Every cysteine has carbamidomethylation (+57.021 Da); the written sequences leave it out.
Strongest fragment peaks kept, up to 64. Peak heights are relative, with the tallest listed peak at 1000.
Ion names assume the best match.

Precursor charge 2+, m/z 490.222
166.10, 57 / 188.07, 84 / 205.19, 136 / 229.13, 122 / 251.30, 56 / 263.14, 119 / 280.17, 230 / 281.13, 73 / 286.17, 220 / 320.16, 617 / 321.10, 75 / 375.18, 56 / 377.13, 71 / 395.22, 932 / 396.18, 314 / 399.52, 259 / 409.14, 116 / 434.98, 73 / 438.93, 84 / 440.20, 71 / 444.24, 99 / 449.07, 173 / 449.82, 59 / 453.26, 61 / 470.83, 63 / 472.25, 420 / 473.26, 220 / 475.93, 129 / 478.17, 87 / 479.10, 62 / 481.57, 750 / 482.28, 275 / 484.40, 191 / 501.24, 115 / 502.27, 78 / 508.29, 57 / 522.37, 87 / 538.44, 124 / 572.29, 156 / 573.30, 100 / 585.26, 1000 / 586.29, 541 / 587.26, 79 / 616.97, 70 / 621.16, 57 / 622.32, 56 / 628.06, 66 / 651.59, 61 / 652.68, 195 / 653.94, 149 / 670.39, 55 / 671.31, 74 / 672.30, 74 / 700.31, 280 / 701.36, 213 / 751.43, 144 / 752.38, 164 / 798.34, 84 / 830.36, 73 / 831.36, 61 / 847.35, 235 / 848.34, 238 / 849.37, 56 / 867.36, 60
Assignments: 229.13 b2, 263.14 y2-NH3, 280.17 y2, 377.13 y3-H2O, 395.22 y3, 396.18 y3 13C, 444.24 a4, 472.25 b4, 481.57 p-H2O^2+, 508.29 y4, 585.26 b5, 700.31 b6, 751.43 y6, 830.36 b7-NH3, 847.35 b7
Proposed peptides:
1. VEENLDFN	99%
Modified residues: none | Monoisotopic mass: 978.4294 Da | Explained intensity: 43% | Source protein: Mannosyl-oligosaccharide 1,2-alpha-mannosidase IA (MAN1A1, P33908) | Protein positions: 264-271 | Protein's organism: Homo sapiens | Precursor neutral mass: 978.429 Da | Residues the ladder does not order: V1-E2, E3-N4

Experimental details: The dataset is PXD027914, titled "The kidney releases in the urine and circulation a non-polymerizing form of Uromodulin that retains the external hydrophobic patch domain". The biological material was derived from Homo sapiens. Experimental condition: method: Orbitrap Fusion Lumos, chymotrypsin digest, CID. Enzyme: chymotrypsin. Fragmentation technique: CID. Low-resolution MS/MS; allow 0.5 m/z on fragment masses.